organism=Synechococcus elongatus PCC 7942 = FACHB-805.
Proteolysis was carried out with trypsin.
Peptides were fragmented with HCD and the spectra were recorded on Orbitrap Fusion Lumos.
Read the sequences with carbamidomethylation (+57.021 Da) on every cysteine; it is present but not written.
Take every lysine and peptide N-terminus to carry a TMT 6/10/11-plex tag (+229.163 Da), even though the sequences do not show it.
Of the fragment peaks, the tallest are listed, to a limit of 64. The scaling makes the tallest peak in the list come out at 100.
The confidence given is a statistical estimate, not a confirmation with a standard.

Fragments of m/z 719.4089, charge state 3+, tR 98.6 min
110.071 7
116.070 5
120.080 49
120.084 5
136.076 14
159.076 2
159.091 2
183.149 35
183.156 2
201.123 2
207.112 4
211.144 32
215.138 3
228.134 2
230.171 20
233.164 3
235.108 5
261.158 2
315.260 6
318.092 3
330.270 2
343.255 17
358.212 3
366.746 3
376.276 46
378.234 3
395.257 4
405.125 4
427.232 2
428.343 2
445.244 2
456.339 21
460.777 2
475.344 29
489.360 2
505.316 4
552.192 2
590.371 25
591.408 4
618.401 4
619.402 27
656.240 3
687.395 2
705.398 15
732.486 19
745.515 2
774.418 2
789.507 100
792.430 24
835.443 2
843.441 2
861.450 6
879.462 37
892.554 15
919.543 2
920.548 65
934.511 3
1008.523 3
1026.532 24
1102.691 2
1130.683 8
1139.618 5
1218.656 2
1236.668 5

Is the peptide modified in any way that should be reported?
None.

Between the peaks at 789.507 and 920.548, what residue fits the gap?
The match is methionine (M): gap 131.041, residue mass 131.040.

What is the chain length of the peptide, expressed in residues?
15 residues long.

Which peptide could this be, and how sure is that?
* IIYLGMPLFSSDDVK, probability 99%

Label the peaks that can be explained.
{"imm. F": 120.08, "imm. Y": 136.08, "PL-CO internal": 183.15, "FS-CO internal": 207.11, "PL internal": 211.14, "tag ion": 230.17, "LF-CO internal": 233.16, "FS internal": 235.11, "LF internal": 261.16, "a1": 315.26, "SDD internal": 318.09, "b1": 343.26, "PLF internal": 358.21, "y1": 376.28, "SSDD internal": 405.13, "a2": 428.34, "PLFS internal": 445.24, "b2": 456.34, "y2": 475.34, "y3": 590.37, "a3": 591.41, "b3": 619.40, "y4-H2O": 687.40, "y4": 705.40, "b4": 732.49, "y5-H2O": 774.42, "b5": 789.51, "y5": 792.43, "y6-H2O": 861.45, "y6": 879.46, "a6": 892.55, "b6": 920.55, "y7-H2O": 1008.52, "y7": 1026.53, "a8": 1102.69, "b8": 1130.68, "y8": 1139.62, "y9-H2O": 1218.66, "y9": 1236.67}

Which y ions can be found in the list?
y1, y2, y3, y4, y5, y6, y7, y8 and y9.

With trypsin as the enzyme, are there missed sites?
No, none.